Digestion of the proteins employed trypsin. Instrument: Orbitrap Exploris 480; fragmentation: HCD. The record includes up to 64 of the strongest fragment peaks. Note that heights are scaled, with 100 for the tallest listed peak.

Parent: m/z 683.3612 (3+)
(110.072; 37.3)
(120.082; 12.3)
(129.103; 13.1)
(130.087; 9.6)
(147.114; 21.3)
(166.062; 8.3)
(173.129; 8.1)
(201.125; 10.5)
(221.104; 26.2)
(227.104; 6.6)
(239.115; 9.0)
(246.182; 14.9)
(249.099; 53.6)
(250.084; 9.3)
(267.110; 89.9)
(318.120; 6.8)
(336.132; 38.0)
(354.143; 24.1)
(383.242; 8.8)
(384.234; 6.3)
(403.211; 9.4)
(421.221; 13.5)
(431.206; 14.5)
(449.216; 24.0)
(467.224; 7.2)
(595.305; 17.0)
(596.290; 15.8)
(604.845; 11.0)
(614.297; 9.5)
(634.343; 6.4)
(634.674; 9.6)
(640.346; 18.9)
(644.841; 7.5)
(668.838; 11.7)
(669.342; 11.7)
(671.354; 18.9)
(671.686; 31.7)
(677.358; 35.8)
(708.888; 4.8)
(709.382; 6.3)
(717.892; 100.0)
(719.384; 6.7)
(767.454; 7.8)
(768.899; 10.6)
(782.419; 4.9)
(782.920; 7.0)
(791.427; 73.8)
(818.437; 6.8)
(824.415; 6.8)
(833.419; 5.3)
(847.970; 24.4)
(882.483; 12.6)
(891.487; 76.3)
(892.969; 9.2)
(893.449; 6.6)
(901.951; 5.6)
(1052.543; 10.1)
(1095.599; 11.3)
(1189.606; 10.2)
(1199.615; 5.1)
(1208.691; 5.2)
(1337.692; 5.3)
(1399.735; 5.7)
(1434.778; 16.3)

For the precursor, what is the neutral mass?
Taking the proton mass 1.00728 off the m/z and then multiplying by 3 gives 2047.062 Da.

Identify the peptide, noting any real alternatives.
EHSIFPEINVDRVEHVK
Match confidence: 99%

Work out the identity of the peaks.
110.072 Imm-H; 120.082 Imm-F; 129.103 y1-H2O; 130.087 y1-NH3; 147.114 y1; 173.129 SI-CO internal; 201.125 SI internal; 227.104 PE internal; 239.115 a2; 246.182 y2; 249.099 b2-H2O; 267.110 b2; 336.132 b3-H2O; 354.143 b3; 383.242 y3; 384.234 y6 2+; 449.216 b4-H2O; 467.224 b4; 596.290 b5-H2O; 604.845 y10 2+; 614.297 b5; 640.346 y16 3+; 677.358 precursor-H2O 3+; 708.888 y12-H2O 2+; 709.382 y12-NH3 2+; 717.892 y12 2+; 767.454 y6; 768.899 b13 2+; 782.419 y13-H2O 2+; 782.920 y13-NH3 2+; 791.427 y13 2+; 824.415 b14-H2O 2+; 833.419 b14 2+; 847.970 y14 2+; 882.483 y7; 891.487 y15 2+; 901.951 b15 2+; 1095.599 y9; 1208.691 y10; 1434.778 y12